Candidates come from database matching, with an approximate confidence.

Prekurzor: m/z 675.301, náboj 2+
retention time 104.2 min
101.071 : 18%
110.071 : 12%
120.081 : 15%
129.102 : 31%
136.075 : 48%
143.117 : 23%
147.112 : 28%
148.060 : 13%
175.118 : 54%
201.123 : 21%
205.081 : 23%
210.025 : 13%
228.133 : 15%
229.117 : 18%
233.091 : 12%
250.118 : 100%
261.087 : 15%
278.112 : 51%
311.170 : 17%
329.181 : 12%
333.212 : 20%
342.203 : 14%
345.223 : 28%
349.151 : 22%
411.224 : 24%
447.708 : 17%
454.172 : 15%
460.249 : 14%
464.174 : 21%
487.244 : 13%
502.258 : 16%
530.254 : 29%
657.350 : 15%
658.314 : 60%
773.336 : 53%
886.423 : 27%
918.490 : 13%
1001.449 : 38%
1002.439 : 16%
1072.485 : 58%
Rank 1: NYADIDGAPEER [0.99]
PTMs: none
Elemental formula: C56H84N16O23
Theoretical neutral mass: 1348.5895 Da
Bonds covered: 7 of 11
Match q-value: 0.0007
Identified fragments: [(136.08, "imm Y"), (175.12, "y1"), (201.12, "internal DI-CO"), (229.12, "internal DI"), (250.12, "a2"), (261.09, "b2-NH3"), (278.11, "b2"), (349.15, "b3"), (464.17, "b4"), (530.25, "y4"), (658.31, "y6"), (773.34, "y7"), (886.42, "y8"), (1001.45, "y9"), (1072.49, "y10")]

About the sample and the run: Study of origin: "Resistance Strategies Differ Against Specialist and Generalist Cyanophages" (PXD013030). Sample details: organism: Synechococcus; treatment: cyanophage infection. Protease: trypsin. Precursors were fragmented using HCD; instrument: Q Exactive.